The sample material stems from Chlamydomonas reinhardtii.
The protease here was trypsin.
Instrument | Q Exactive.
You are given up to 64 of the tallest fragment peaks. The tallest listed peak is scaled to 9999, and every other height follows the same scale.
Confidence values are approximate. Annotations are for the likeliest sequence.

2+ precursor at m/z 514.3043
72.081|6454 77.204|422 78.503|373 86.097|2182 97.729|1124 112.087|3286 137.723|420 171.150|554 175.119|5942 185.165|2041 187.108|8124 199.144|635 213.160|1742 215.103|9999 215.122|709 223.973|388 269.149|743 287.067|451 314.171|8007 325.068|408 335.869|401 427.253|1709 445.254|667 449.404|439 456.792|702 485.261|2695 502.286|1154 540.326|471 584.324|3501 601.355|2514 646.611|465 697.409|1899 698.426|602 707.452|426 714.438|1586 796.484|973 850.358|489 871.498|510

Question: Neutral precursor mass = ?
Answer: 1026.594 Da; that is (m/z − 1.00728) times 2.

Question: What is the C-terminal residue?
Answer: Arginine, i.e. R.

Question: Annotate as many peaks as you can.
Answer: [(72.08, "V immonium"), (86.10, "L/I immonium"), (112.09, "R-17 immonium"), (171.15, "int. VV-28"), (175.12, "y1"), (185.17, "int. VI-28"), (187.11, "a2"), (199.14, "int. VV"), (213.16, "int. VI"), (215.10, "b2"), (314.17, "b3"), (427.25, "b4"), (456.79, "y8^2"), (485.26, "y4-17"), (502.29, "y4"), (584.32, "y5-17"), (601.36, "y5"), (697.41, "y6-17"), (714.44, "y6"), (796.48, "y7-17")]

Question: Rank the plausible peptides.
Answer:
#1 DVVIVGNRR (0.99)

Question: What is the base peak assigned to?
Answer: The peak at m/z 215.103 belongs to b2, i.e. the first 2 residues (DV), charge 1+.

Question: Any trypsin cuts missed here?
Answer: Cleavage was missed after R8, for a total of 1.